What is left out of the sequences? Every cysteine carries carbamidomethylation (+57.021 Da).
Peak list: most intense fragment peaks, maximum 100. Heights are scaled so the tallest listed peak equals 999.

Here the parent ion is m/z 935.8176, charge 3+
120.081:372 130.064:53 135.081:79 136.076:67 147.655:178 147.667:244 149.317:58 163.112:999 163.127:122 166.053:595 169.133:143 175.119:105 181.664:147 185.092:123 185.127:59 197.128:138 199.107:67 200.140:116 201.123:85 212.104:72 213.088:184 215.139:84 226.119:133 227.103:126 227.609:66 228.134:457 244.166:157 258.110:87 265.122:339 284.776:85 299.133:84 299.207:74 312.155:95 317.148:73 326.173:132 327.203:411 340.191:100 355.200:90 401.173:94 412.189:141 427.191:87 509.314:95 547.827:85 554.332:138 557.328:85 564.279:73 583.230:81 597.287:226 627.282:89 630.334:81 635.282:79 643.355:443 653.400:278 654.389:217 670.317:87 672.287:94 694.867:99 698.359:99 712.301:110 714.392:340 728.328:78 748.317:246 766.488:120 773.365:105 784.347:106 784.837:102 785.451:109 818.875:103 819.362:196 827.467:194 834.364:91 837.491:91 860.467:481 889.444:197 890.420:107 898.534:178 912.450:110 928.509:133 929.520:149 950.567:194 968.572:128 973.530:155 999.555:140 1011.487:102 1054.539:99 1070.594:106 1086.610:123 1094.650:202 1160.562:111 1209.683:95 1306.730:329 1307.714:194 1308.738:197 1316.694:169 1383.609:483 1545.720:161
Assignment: VQVLGGVLTTPELAADAAATAQTSQFVM(ox)
Assignment confidence: 90%
Competing matches: none found
PTMs: oxidation on M28
Monoisotopic mass: 2804.4266 Da
Mass error: +1.6 ppm
Share of listed intensity explained: 26%
Protein match: Possible dioxygenase (Rv3161c, O53311)
Location: 300-327
Species: Mycobacterium tuberculosis
Peak annotations: 120.08 immonium F | 166.05 y1 | 200.14 a2 | 201.12 y2-CH4SO | 228.13 b2 | 258.11 int AAD | 265.12 y2 | 299.13 int QTS-H2O | 299.21 a3 | 317.15 int QTS | 327.20 b3 | 412.19 y3 | 554.33 b6 | 597.29 int PELAAD | 627.28 y5 | 653.40 b7 | 728.33 y6 | 766.49 b8 | 950.57 b10-H2O | 968.57 b10

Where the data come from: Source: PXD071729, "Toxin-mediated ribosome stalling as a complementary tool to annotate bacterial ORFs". Sample origin: Mycobacterium tuberculosis H37Rv. Peptides were produced with trypsin as the protease. MS/MS acquired on Orbitrap Eclipse.